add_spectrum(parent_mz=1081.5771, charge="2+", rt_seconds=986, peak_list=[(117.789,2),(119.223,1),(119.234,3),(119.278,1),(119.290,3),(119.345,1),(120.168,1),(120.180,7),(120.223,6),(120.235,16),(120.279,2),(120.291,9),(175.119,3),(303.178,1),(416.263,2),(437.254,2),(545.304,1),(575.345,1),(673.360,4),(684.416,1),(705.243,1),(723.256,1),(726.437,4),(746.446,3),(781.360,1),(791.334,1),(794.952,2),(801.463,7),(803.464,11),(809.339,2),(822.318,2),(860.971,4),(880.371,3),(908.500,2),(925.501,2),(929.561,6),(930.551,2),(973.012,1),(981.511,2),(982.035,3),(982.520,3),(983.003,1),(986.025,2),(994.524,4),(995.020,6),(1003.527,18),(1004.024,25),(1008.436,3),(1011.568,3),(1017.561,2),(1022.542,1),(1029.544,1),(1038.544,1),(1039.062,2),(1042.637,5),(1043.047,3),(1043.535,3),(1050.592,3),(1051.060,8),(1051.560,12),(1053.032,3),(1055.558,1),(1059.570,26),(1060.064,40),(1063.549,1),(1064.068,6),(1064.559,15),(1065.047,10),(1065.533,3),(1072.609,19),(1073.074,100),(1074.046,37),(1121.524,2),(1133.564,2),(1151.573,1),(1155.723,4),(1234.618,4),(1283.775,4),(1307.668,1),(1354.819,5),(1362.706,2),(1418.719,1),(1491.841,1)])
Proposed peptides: {"RQTAIRERENQLTEVYR": "99%"}
PTMs: none
Formula: C90H152N32O30
Monoisotopic mass: 2161.1352 Da
Matched intensity: 33%
Bonds covered: 8 of 16
Protein: Uncharacterized protein (Amuc_1473, B2UL22)
Residues: 258-274
Taxon: Akkermansia muciniphila
Order taken from the database: Q2-R6, Q11-E14, V15-Y16
Matched peaks: y1 = 175.119; y3 = 437.254; b6 = 726.437; y7 = 908.500; b16-NH3++ = 986.025; b16++ = 994.524; y16-NH3++ = 995.020; y16++ = 1003.527; y16++ M+1 = 1004.024; b8 = 1011.568; y8 = 1022.542; p-NH3++ = 1073.074; y9-H2O = 1133.564; y9 = 1151.573; y10 = 1307.668; y11-H2O = 1418.719

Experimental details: Material from Akkermansia muciniphila ATCC BAA-835 was analysed. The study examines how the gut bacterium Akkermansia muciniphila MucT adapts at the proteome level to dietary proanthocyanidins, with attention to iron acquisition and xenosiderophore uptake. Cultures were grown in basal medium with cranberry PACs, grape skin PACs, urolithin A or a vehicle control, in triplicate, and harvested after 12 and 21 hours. Experimental condition: strain: MucT (ATCC BAA-835); material: cells; medium: basal medium; treatment: vehicle control; time: 21 h. The protein sample was treated with trypsin for digestion. The instrument in this experiment was Orbitrap Exploris 480; ions were fragmented by HCD.